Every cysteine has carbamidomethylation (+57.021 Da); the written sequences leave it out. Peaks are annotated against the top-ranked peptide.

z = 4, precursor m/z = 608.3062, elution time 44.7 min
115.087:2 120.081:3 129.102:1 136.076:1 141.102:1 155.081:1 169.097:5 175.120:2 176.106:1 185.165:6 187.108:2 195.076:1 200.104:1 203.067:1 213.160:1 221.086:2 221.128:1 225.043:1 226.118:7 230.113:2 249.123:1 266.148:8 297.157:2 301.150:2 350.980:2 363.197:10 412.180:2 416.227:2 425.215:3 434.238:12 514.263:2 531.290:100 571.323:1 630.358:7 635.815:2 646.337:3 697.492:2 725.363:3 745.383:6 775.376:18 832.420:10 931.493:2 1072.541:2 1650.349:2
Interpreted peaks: 175.120 [y1 +R], 363.197 [y3 +TS], 434.238 [y4 +A], 531.290 [y5 +P], 266.148 [y5 2+], 630.358 [y6 +V], 745.383 [y7 +D], 832.420 [y8 +S], 931.493 [y9 +V], 249.123 [b2 +FT], 646.337 [b5 +FHL], 775.376 [b6 +E], 635.815 [b11 2+], 416.227 [y4-H2O], 514.263 [y5-NH3], 221.128 [a2], 141.102 [PA-CO internal], 169.097 [PA internal], 187.108 [VS internal], 200.104 [QA internal], 203.067 [SD internal], 226.118 [PQ internal], 230.113 [TQ internal], 297.157 [PQA internal], 301.150 [QAT internal], 425.215 [PQAQ internal], 120.081 [imm F]
Peptide matches: {"FTFHLEPQAQATQVSDVPATSR": 0.99}
Modified residues: none
Chemical formula: C107H164N30O35
Bonds covered: 12 of 21

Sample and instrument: This sample is of Homo sapiens origin. The protein sample was treated with trypsin for digestion. Fragmentation used: HCD.